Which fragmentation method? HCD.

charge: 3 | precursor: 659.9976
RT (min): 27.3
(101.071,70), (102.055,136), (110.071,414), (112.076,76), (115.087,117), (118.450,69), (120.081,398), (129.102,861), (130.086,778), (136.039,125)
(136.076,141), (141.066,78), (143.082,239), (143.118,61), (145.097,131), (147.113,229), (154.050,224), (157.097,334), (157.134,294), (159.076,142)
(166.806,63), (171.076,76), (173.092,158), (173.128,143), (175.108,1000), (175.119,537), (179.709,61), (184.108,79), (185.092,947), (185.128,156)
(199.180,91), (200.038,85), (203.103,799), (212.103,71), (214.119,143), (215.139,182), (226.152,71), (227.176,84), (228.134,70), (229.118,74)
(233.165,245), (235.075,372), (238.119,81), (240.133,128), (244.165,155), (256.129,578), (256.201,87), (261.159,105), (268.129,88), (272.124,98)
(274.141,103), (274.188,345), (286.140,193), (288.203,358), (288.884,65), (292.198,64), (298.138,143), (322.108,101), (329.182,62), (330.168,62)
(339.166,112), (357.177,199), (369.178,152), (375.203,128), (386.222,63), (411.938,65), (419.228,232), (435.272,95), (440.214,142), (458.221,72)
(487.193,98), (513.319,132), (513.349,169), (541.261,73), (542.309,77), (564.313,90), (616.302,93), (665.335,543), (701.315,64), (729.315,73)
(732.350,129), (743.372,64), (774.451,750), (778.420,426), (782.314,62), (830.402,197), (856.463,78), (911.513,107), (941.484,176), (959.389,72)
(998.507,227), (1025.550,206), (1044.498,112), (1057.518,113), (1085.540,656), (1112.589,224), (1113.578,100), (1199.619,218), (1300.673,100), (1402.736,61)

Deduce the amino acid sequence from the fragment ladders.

The precursor ion (m/z 659.9976, charge 3+) has a neutral mass of 1976.971 Da.

The y ladder begins at 19.018 (water plus a proton) and is read from the C-terminus:
y1 175.119: +156.101 = R
y2 288.203: +113.084 = L/I
y3 435.272: +147.069 = F
y4 564.313: +129.041 = E
y6 774.451: +210.138 = a gap, perhaps L/I + P
y7 911.513: +137.062 = H
y 1025.550: +114.037 = possibly N, or G + G
y 1112.589: +87.039 = S
y 1199.619: +87.030 = S
y 1300.673: +101.054 = T
From the end of the y ladder to the whole peptide (MH+): 677.31 = a stretch of undetermined residues

b ions, from the N-terminus, starting at a proton (1.007):
b2 203.103: +202.096 = a gap, perhaps A + M, or T + T
b3 274.141: +71.038 = A

Joining the ladders at b 274.141 and y 1300.673: 404.17 = a stretch of undetermined residues

So far the sequence reads (202.096 Da)A(404.17 Da)TSS(114.037 Da)H(210.138 Da)EFLR, with masses in place of the unread parts. L is written for L/I.

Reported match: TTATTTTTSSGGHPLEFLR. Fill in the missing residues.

- TT: calculated 202.095, observed 202.096
- TTTT: calculated 404.191, observed 404.17
- GG: calculated 114.043, observed 114.037
- PL: calculated 210.137, observed 210.138
The whole peptide comes to 1976.980 Da, against 1976.971 measured.

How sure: high, 99%
Peak annotations: 175.119 (y1), 288.203 (y2), 435.272 (y3), 564.313 (y4), 774.451 (y6), 911.513 (y7), 1025.550 (y9), 1112.589 (y10), 1199.619 (y11), 1300.673 (y12), 203.103 (b2), 274.141 (b3), 743.372 (y14-17^2), 185.092 (b2-18), 256.129 (b3-18), 357.177 (b4-18), 458.221 (b5-18), 175.108 (a2), 102.055 (imm(E)), 110.071 (imm(H)), 120.081 (imm(F))